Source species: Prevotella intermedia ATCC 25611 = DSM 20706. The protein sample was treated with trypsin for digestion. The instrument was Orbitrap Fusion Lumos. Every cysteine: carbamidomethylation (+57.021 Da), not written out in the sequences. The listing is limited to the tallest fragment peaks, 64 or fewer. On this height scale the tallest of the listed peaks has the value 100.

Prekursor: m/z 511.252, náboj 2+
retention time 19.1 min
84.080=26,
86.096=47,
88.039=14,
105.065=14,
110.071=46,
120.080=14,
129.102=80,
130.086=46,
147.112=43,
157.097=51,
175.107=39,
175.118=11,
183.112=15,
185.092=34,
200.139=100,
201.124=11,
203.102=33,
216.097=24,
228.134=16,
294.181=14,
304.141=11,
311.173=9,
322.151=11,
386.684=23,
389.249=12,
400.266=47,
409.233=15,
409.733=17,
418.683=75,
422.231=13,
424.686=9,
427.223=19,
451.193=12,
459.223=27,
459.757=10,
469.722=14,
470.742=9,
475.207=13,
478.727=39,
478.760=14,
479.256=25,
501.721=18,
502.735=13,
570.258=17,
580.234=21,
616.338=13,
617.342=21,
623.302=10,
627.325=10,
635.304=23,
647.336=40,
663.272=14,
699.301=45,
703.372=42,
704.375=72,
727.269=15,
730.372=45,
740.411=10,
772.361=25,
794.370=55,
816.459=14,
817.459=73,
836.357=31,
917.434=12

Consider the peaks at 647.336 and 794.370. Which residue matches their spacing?
For a gap of 147.034, the match is methionine (M) with oxidation, with residue mass 147.035.

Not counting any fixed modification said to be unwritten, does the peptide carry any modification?
Yes, this peptide has oxidation on M3.

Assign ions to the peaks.
mz,ion
147.112,y1
389.249,y3
647.336,y5
794.370,y6
228.134,b2
129.102,y1-H2O
130.086,y1-NH3
730.372,y6-CH4SO
311.173,b3-CH4SO
200.139,a2
479.256,precursor-CH4SO++
502.735,precursor-NH3++
84.080,imm(K-NH3)
86.096,imm(L/I)

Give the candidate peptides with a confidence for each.
NLM[Oxidation]EENKK (98%)
Likely also present: TTLSTDPKR, charge 2, m/z 509.78; its peaks: y1 175.118, b2 203.102, y3 400.266, y5 616.338, y6 703.372, y7 816.459